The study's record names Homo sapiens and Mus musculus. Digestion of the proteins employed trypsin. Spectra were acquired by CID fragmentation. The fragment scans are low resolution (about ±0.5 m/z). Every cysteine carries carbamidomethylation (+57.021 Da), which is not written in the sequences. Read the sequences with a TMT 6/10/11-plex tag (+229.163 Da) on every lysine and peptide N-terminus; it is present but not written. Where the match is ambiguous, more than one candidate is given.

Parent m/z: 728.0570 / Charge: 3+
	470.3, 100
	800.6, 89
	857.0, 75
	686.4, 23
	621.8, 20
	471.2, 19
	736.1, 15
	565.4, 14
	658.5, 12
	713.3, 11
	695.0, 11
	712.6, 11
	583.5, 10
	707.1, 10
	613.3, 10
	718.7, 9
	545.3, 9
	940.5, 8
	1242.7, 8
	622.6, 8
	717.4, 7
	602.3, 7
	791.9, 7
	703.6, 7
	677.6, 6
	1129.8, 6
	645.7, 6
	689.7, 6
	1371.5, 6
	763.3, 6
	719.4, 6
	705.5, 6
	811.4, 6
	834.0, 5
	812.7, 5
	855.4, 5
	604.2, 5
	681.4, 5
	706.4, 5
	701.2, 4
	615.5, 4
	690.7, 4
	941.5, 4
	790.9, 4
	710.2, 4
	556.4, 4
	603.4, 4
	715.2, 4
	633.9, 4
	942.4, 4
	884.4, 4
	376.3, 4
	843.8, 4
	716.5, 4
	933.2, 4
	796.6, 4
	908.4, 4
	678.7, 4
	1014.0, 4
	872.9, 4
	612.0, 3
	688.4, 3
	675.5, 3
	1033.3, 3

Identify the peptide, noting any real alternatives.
{"SEVIGDGNQIEVEIPPTR": "very high"}

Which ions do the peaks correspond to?
y4 = 470.3 | y5 = 583.5 | y6 = 712.6 | y7 = 811.4 | y8 = 940.5 | b3 = 545.3 | b4 = 658.5 | b10 = 1242.7 | b10^2+ = 621.8 | b11^2+ = 686.4 | b12^2+ = 736.1 | b13^2+ = 800.6 | b14^2+ = 857.0 | b9^2+ or y5-H2O = 565.4 | b10-H2O^2+ or b10-NH3^2+ = 613.3 | y4 isotope = 471.2 | y8 isotope = 941.5

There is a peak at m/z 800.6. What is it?
The ion b13^2+ gives the peak at m/z 800.6; it corresponds to the first 13 residues (SEVIGDGNQIEVE), charge 2+.

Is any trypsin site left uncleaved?
No.

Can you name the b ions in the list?
b3, b4, b10, b11, b12, b13 and b14.

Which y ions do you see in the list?
y4, y5, y6, y7 and y8.